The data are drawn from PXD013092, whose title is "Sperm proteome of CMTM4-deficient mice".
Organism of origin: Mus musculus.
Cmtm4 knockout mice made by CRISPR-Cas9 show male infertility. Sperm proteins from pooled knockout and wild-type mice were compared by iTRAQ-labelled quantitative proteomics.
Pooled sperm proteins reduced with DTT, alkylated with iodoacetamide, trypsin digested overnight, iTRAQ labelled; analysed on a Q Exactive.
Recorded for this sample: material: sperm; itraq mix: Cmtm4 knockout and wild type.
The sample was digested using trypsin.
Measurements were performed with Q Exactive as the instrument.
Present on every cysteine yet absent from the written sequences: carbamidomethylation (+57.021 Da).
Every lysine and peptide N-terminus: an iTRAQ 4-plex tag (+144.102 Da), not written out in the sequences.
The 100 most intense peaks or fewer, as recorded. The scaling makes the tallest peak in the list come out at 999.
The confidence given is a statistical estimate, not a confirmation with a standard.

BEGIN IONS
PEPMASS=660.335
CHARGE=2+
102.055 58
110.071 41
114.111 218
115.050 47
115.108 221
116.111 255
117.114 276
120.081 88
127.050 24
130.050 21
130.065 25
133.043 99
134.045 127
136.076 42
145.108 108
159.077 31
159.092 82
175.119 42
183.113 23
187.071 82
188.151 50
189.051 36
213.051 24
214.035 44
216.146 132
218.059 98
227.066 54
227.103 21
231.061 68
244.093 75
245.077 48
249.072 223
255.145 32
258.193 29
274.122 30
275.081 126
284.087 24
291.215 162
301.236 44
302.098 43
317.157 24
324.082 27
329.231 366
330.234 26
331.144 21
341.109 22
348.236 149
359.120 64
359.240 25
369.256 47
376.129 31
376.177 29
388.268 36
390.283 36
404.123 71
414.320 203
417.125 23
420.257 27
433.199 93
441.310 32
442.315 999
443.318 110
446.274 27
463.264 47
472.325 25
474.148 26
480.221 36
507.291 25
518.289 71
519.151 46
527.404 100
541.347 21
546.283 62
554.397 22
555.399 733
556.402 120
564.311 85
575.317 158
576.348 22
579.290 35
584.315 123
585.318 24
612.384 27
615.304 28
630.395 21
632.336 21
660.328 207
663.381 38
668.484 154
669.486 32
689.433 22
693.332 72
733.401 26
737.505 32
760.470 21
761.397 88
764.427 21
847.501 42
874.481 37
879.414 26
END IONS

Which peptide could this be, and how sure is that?
1. ALLLLCGGEDD	99%

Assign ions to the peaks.
y1 at 134.045, y2 at 249.072, b1 at 216.146, b2 at 329.231, b3 at 442.315, b4 at 555.399, b5 at 668.484, y2-18 at 231.061, y4-18 at 417.125, y5-18 at 474.148, a1 at 188.151, a2 at 301.236, a3 at 414.320, a4 at 527.404, int. GG at 115.050, int. GE-28 at 159.077, int. GE at 187.071, int. CG at 218.059, int. ED-18 at 227.066, int. GGE at 244.093, int. ED at 245.077, int. LC at 274.122, int. CGG at 275.081, int. GED-18 at 284.087, int. GED at 302.098, int. LCG at 331.144, int. GGED at 359.120, int. CGGE at 404.123, immonium E at 102.055, immonium C(cam) at 133.043, cleaved tag at 145.108, tag reporter at 114.111, tag reporter at 115.108, tag reporter at 116.111, tag reporter at 117.114, b2 13C at 330.234, b3 13C at 443.318, b4 13C at 556.402, b5 13C at 669.486

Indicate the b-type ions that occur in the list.
b1, b2, b3, b4 and b5.

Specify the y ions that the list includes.
y1 and y2.

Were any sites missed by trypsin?
No missed sites.